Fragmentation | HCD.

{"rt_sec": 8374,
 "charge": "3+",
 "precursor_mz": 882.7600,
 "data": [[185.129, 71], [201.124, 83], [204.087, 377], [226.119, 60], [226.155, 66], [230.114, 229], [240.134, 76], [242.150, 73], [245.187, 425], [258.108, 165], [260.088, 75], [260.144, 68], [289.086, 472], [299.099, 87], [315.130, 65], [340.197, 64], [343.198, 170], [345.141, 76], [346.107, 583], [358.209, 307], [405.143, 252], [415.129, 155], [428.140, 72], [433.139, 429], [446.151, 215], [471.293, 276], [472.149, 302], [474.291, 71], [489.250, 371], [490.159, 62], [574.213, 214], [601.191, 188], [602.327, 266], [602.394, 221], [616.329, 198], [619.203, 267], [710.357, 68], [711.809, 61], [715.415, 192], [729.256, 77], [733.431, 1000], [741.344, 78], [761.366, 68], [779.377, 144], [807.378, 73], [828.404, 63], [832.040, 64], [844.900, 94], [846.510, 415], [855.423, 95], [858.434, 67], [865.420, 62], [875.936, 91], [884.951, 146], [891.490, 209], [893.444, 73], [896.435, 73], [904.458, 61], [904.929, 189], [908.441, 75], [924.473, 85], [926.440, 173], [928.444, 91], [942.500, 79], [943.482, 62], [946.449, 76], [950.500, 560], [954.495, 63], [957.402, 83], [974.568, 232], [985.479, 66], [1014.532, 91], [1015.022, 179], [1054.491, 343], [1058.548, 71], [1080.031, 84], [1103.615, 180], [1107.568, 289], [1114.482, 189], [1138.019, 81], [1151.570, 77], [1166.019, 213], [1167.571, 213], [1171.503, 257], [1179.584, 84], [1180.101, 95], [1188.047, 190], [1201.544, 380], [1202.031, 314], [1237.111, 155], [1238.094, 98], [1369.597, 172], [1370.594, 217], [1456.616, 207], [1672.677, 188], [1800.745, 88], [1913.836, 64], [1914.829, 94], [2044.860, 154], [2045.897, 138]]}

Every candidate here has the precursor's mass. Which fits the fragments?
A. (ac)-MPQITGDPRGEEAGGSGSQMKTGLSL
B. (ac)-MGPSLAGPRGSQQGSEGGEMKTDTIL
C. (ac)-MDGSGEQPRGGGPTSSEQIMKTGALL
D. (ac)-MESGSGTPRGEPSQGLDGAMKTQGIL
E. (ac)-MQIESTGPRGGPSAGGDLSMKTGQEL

Answer: C
b and y ions with a match: 2 for A, 4 for B, 27 for C, 5 for D and 2 for E.

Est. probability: 99%
Identified fragments: 733.431 [y7], 346.107 [b3], 950.500 [y19(2+)], 289.086 [b2], 433.139 [b4], 245.187 [y2], 846.510 [y8], 1201.544 [b24(2+)], 358.209 [y7-H2O(2+)], 472.149 [b5-H2O], 1107.568 [y22(2+)], 619.203 [b6], 1171.503 [b12], 405.143 [a4], 974.568 [y9], 230.114 [internal TGA], 602.394 [y6], 1370.594 [b14 M+1], 1166.019 [b23(2+)], 1456.616 [b15], 715.415 [y7-H2O], 601.191 [b6-H2O], 1672.677 [b17], 1103.615 [y10], 1369.597 [b14], 343.198 [internal TGAL], 258.108 [internal EQ], 1237.111 [y25(2+)], 415.129 [b4-H2O], 2044.860 [b20], 1914.829 [b19 M+1], 1014.532 [y20(2+)], 1800.745 [b18], 1179.584 [y24(2+)], 957.402 [b19(2+)], 729.256 [b7-H2O], 345.141 [internal SEQ], 260.088 [internal DGS], 242.150 [internal QI], 185.129 [internal AL], 474.291 [y5], 260.144 [internal MK], 315.130 [internal GEQ], 1913.836 [b19], 490.159 [b5], 226.119 [internal QP]